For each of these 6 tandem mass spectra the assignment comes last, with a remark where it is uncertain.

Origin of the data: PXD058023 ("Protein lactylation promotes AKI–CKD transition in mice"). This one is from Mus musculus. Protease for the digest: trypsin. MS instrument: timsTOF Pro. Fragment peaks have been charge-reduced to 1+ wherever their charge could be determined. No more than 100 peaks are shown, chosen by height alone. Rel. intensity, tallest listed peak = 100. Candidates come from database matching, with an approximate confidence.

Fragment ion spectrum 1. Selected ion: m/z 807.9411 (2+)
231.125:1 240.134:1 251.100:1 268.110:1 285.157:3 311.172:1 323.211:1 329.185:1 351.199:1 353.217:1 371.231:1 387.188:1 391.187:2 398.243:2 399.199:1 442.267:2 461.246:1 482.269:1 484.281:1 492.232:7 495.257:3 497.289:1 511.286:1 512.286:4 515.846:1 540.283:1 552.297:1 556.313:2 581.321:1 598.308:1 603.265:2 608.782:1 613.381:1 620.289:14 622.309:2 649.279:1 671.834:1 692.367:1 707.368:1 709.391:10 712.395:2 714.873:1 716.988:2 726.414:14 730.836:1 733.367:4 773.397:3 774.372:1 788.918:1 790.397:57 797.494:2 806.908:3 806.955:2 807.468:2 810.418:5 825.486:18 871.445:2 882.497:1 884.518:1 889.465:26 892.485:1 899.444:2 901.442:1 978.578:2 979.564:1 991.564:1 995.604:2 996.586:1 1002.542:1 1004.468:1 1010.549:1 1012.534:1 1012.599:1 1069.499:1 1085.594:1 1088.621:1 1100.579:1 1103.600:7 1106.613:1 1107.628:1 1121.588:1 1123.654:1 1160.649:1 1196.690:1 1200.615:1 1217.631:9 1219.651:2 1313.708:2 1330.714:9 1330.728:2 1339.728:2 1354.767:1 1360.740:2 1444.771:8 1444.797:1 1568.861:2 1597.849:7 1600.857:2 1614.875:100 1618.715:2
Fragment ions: {"391.19": "y3", "492.23": "y4", "620.29": "y5", "733.37": "y6", "790.40": "y7", "889.47": "y8", "1103.60": "y9", "552.30": "y9^2", "1217.63": "y10", "1330.73": "y11", "1444.77": "y12", "285.16": "b3", "398.24": "b4", "512.29": "b5", "726.41": "b6", "825.49": "b7", "882.50": "b8", "995.60": "b9", "1123.65": "b10", "1339.73": "b12", "603.27": "y5-NH3", "387.19": "y7-NH3^2", "871.45": "y8-H2O", "1085.59": "y9-H2O", "1200.62": "y10-NH3", "1313.71": "y11-NH3", "495.26": "b5-NH3", "709.39": "b6-NH3", "978.58": "b9-NH3", "1106.61": "b10-NH3", "797.49": "a7", "1614.88": "parent", "329.19": "int. NK(+86.04)", "371.23": "int. K(+86.04)VG", "442.27": "int. LNK(+86.04)", "556.31": "int. NLNK(+86.04)"}
Top candidate: GLNLNK(+86.04)VGIQTDEK, probability 90%
Elemental formula: C69H119N19O25 | Precursor mass error: +3.2 ppm | Share of listed intensity explained: 77% | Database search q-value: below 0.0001 | Taxon: Mus musculus

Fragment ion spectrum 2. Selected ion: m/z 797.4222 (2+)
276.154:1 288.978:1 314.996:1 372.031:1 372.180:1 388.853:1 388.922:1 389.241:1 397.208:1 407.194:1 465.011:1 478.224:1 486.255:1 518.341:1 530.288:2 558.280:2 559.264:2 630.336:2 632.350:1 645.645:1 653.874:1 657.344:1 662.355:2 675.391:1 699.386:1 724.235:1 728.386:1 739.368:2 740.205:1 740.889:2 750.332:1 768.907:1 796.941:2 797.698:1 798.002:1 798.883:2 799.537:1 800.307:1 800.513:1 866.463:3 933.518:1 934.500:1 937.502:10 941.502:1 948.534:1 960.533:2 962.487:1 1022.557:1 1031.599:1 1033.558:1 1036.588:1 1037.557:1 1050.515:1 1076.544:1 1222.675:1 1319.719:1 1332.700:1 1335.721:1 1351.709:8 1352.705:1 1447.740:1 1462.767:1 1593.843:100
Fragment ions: {"276.15": "y2", "389.24": "y3", "632.35": "y5", "866.46": "y7", "937.50": "y8", "1036.59": "y9", "1222.68": "y10", "1351.71": "y11", "740.89": "y12^2", "372.18": "b3", "558.28": "b4", "657.34": "b5", "728.39": "b6", "962.49": "b8", "1447.74": "b12", "1462.77": "y12-H2O", "530.29": "a4", "1593.84": "parent", "407.19": "int. YDK", "486.26": "int. EK(+58.01)VA", "1352.71": "y11+i"}
Top candidate: LEEK(+58.01)VAAYDKLEK, probability 75%

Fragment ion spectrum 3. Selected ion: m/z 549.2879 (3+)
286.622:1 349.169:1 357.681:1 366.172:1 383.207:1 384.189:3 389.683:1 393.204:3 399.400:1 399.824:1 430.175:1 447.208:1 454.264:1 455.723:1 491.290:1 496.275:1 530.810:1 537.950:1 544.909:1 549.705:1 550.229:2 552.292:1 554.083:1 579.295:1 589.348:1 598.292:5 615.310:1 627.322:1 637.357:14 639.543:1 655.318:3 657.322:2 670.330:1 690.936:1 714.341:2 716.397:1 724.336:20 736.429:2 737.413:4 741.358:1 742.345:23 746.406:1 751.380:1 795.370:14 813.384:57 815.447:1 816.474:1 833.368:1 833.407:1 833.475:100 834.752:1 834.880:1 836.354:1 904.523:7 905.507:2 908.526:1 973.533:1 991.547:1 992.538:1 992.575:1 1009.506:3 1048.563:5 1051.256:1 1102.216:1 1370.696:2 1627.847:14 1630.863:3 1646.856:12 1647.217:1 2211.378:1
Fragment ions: {"637.36": "y4", "736.43": "y5", "833.48": "y6", "904.52": "y7", "991.55": "y8", "496.28": "y8^2", "1048.56": "y9", "383.21": "b3", "598.29": "b5", "655.32": "b6", "742.35": "b7", "813.38": "b8", "455.72": "b9^2", "1009.51": "b10", "1370.70": "b12", "973.53": "y8-H2O", "366.17": "b3-NH3", "724.34": "b7-H2O", "795.37": "b8-H2O", "447.21": "b9-NH3^2", "741.36": "b13-H2O^2", "627.32": "a6"}
Top candidate: RPESQGSAPVFK(+86.04)EK, probability 90%
Elemental formula: C72H116N20O24 | Precursor mass error: -3.2 ppm | Share of listed intensity explained: 77% | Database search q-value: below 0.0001 | Taxon: Mus musculus

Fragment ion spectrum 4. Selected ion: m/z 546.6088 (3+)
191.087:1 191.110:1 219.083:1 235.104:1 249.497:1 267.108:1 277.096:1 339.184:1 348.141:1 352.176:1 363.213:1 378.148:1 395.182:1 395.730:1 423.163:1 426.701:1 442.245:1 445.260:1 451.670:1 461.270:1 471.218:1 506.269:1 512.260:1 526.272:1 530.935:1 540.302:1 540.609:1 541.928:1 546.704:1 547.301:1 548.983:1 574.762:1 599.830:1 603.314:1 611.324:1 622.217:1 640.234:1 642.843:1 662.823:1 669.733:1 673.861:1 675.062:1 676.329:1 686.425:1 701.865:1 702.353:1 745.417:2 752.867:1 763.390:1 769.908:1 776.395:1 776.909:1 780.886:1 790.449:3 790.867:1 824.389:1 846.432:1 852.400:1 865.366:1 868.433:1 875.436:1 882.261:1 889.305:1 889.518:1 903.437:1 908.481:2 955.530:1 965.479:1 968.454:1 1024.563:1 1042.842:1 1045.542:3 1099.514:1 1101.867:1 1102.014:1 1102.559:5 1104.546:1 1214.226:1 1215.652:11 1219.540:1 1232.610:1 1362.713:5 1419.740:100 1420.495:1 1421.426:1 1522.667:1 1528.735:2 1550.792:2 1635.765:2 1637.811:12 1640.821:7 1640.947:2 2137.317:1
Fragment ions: {"745.42": "y5", "908.48": "y6", "1045.54": "y7", "1102.56": "y8", "1215.65": "y9", "1362.71": "y10", "1419.74": "y11", "1550.79": "y12", "219.08": "b2", "423.16": "b4", "701.87": "y11-NH3^2", "191.09": "a2", "540.61": "parent-H2O^3", "1637.81": "parent"}
Top candidate: SMGFIGHYLDQK(+86.04)R, probability 85%
Elemental formula: C73H112N20O21S | Precursor mass error: +0.9 ppm | Share of listed intensity explained: 74% | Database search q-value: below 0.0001 | Taxon: Mus musculus

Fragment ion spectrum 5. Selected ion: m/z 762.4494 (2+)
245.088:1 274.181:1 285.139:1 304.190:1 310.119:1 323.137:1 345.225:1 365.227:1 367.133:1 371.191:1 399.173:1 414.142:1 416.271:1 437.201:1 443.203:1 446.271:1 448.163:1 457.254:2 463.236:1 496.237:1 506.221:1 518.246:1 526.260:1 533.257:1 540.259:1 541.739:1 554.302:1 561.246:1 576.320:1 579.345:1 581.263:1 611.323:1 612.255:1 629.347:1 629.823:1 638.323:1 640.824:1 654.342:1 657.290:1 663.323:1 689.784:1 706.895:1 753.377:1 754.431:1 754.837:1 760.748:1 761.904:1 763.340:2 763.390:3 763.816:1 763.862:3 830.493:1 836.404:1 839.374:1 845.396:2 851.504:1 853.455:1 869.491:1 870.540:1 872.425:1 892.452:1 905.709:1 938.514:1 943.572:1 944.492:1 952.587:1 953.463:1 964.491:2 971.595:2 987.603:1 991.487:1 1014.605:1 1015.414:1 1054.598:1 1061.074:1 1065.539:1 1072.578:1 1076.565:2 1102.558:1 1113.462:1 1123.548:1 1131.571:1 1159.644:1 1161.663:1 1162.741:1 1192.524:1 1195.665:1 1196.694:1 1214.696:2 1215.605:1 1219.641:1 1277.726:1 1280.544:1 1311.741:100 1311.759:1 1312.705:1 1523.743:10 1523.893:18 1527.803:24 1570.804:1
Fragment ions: no assignments
Top candidate: no confident match

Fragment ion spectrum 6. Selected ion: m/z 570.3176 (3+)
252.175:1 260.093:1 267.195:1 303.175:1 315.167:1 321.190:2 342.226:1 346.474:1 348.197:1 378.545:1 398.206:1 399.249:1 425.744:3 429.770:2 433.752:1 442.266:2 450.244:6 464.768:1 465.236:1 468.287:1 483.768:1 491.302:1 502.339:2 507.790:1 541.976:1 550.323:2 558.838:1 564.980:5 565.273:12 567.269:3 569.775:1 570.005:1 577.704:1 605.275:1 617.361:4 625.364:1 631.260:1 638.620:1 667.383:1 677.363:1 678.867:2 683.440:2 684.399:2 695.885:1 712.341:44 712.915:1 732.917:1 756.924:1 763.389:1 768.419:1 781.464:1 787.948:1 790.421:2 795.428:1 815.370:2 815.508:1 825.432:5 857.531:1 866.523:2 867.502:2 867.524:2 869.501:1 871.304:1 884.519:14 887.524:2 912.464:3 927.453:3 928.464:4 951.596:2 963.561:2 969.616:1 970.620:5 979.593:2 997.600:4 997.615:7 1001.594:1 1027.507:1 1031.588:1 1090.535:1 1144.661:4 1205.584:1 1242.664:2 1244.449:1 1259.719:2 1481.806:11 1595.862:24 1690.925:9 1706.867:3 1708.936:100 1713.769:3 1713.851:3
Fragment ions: {"303.18": "y2", "450.24": "y3", "565.27": "y4", "712.34": "y5", "825.43": "y6", "912.46": "y7", "677.36": "y10^2", "1481.81": "y11", "1595.86": "y12", "683.44": "b5", "342.23": "b5^2", "399.25": "b6^2", "884.52": "b7", "997.60": "b8", "1144.66": "b9", "1259.72": "b10", "866.52": "b7-H2O", "867.50": "b7-NH3", "433.75": "b7-H2O^2", "979.59": "b8-H2O", "1242.66": "b10-NH3", "1708.94": "parent", "315.17": "int. NSL", "442.27": "int. LK(+86.04)N", "867.52": "b7-H2O+i"}
Top candidate: INKLK(+86.04)NSLFDFQR, probability 65%; INK(+86.04)LKNSLFDFQR, probability 20%
The doubt is over which residue is modified.
Taxon: Mus musculus